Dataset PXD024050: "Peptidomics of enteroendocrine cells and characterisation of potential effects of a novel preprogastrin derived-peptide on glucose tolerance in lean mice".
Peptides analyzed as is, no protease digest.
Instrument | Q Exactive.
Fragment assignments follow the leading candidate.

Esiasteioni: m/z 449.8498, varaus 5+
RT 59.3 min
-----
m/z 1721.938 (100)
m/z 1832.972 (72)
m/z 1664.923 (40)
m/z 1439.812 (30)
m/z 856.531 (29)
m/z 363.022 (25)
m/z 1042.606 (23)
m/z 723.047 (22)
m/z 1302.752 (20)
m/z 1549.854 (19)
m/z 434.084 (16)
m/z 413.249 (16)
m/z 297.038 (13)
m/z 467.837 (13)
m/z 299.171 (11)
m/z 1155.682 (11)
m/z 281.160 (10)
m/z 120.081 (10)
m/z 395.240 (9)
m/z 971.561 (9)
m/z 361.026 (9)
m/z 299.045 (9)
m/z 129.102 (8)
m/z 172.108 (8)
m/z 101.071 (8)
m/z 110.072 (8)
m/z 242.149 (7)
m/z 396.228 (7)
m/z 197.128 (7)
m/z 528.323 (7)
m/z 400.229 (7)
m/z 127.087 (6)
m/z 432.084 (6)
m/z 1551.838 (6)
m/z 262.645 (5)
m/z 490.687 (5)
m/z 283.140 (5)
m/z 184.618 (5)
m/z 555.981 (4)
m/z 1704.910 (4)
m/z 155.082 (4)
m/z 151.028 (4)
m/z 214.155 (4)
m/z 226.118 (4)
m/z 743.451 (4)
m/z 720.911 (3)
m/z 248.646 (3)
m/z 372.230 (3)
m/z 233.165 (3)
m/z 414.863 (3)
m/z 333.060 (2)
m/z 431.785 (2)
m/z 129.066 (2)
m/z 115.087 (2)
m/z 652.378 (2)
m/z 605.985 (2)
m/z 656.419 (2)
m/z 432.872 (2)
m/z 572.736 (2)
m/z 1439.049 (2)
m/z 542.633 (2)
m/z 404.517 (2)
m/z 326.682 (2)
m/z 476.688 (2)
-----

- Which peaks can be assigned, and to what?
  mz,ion
400.229,y(3) +QRP
528.323,y(4) +K
656.419,y(5) +K
743.451,y(6) +S
372.230,y(6)^2+
856.531,y(7) +L
971.561,y(8) +D
1042.606,y(9) +A
1155.682,y(10) +I
1302.752,y(11) +F
1439.812,y(12) +H
1664.923,y(14) +PQ
1721.938,y(15) +G
242.149,b(2) +QL
299.171,b(3) +G
396.228,b(4) +P
1549.854,y(13)-H2O
1704.910,y(15)-NH3
1832.972,y(16)-NH3
281.160,b(3)-H2O
101.071,a(1)
214.155,a(2)
127.087,int GP-CO
155.082,int GP
226.118,int PQ
283.140,int GPQ
110.072,immonium H
120.081,immonium F

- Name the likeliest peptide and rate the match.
  QLGPQGPQHFIADLSKKQRP
Confidence: 99%

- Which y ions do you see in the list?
  y3, y4, y5, y6, y7, y8, y9, y10, y11, y12, y14 and y15.